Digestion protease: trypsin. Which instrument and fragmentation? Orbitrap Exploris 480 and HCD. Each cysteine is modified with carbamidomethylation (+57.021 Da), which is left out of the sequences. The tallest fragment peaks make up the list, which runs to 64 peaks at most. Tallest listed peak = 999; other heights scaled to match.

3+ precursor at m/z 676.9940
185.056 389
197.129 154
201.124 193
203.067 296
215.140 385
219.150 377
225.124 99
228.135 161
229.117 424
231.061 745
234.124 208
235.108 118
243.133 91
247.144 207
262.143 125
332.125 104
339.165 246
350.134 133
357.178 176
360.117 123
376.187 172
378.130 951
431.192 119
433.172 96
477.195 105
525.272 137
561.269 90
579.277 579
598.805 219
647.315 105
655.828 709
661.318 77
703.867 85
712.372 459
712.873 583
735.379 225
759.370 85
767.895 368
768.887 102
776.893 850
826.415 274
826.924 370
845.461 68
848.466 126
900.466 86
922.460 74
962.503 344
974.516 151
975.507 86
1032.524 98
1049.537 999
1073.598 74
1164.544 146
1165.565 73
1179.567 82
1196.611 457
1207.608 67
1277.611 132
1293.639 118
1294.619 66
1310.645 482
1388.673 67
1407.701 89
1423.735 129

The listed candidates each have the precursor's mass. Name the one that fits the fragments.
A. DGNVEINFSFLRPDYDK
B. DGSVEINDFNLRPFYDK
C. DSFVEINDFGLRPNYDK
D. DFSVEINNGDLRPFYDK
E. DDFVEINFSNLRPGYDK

Answer: E

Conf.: 99%
What each peak is: 201.124: internal VE-CO; 203.067: a2+; 215.140: internal EI-CO; 219.150: internal FV-CO; 225.124: internal EI-H2O; 228.135: internal IN; 229.117: internal VE; 231.061: b2+; 235.108: internal FS; 243.133: internal EI; 247.144: internal FV; 262.143: y2+; 339.165: internal EIN-H2O; 350.134: a3+; 357.178: internal EIN; 360.117: b3-H2O+; 376.187: internal FVE; 378.130: b3+; 433.172: internal PGYD; 477.195: b4+; 525.272: y9++; 561.269: y5-H2O+; 579.277: y5+; 598.805: y10++; 647.315: y11-NH3++; 655.828: y11++; 703.867: y12-NH3++; 712.372: y12++; 712.873: y12++ M+1; 735.379: y6+; 767.895: y13-H2O++; 776.893: y13++; 826.415: y14++; 826.924: y14++ M+1; 848.466: y7+; 962.503: y8+; 1032.524: y9-NH3+; 1049.537: y9+; 1179.567: y10-NH3+; 1196.611: y10+; 1293.639: y11-NH3+; 1310.645: y11+; 1423.735: y12+